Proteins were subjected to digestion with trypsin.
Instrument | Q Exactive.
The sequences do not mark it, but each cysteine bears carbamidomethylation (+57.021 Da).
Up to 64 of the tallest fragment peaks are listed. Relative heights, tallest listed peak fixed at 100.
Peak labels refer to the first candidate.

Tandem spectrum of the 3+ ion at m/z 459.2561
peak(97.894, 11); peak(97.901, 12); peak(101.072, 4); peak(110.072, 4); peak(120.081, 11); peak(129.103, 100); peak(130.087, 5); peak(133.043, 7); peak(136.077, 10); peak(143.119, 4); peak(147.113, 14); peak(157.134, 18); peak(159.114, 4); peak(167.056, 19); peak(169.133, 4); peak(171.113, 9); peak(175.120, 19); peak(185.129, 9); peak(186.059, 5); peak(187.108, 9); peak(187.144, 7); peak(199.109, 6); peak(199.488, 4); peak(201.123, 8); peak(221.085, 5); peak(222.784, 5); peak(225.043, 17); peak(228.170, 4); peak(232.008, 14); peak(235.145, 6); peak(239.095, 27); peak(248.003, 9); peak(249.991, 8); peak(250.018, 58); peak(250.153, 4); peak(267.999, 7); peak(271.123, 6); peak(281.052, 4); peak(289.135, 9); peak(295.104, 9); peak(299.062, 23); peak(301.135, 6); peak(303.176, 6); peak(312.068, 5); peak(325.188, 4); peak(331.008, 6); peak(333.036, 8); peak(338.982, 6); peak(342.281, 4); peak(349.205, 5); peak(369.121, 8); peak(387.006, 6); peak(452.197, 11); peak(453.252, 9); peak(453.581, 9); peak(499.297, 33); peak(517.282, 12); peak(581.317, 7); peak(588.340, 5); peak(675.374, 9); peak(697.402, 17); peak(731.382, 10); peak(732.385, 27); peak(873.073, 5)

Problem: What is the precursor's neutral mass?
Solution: 1374.746 Da, where the mass equals 3 times (m/z − 1.00728).

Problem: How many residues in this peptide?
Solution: Its length is 11 residues.

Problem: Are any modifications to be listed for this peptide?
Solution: No, none.

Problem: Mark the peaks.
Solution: 175.120 = y1, 303.176 = y2, 499.297 = y4, 250.153 = y4 2+, 697.402 = y6, 349.205 = y6 2+, 289.135 = b2, 452.197 = b3, 271.123 = b2-H2O, 133.043 = a1, 453.252 = p-H2O 3+, 453.581 = p-NH3 3+, 101.072 = imm. Q, 136.077 = imm. Y

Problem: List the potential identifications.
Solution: CKYVKPTPVQR (0.98)

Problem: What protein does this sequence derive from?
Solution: DEAD-box ATP-dependent RNA helicase 37 (RH37, Q84W89), residues 177 to 187; it is shared, with other genes numbering 3.

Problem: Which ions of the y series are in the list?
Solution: y1, y2, y4 and y6.